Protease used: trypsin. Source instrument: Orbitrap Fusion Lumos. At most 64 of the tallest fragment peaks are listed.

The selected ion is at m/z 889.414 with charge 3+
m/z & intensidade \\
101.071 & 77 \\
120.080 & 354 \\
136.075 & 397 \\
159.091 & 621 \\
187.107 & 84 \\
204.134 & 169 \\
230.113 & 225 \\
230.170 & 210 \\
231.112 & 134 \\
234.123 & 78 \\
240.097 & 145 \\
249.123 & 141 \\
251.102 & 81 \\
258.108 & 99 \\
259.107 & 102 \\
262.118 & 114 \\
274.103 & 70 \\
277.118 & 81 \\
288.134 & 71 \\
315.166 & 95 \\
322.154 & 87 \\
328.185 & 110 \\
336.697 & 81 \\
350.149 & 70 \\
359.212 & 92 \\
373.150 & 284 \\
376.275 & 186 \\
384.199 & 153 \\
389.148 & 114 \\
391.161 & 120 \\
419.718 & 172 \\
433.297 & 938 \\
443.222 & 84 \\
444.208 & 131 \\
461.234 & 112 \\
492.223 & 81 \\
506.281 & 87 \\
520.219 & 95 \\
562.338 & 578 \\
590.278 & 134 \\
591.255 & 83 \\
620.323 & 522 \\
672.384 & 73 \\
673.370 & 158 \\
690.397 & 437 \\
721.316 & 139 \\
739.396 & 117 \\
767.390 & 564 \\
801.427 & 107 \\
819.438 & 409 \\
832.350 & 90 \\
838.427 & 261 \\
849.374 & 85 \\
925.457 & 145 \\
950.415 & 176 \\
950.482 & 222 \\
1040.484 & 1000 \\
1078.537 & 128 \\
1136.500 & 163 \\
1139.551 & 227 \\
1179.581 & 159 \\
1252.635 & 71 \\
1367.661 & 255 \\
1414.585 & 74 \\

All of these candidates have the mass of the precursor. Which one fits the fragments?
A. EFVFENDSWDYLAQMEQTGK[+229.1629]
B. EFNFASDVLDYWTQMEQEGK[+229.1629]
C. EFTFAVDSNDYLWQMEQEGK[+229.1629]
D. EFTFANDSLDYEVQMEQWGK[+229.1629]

The answer is B. Totals of matched b and y ions: 3 for A, 10 for B, 8 for C and 3 for D.

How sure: secure
Identified fragments: 376.28 y1, 433.30 y2, 562.34 y3, 690.40 y4, 819.44 y5, 950.48 y6, 1078.54 y7, 1179.58 y8, 277.12 b2, 391.16 b3, 672.38 y4-H2O, 673.37 y4-NH3, 336.70 y4-H2O^2, 801.43 y5-H2O, 259.11 b2-H2O, 373.15 b3-H2O, 520.22 b4-H2O, 591.26 b5-H2O, 249.12 a2, 230.11 internal-TQ, 234.12 internal-FN-CO, 240.10 internal-EQ-H2O, 258.11 internal-EQ, 262.12 internal-FN, 274.10 internal-ASD, 288.13 internal-WT, 322.15 internal-YW-CO, 328.19 internal-DVL, 350.15 internal-YW, 389.15 internal-QME, 101.07 immonium Q, 120.08 immonium F, 136.08 immonium Y, 159.09 immonium W, 230.17 cleaved tag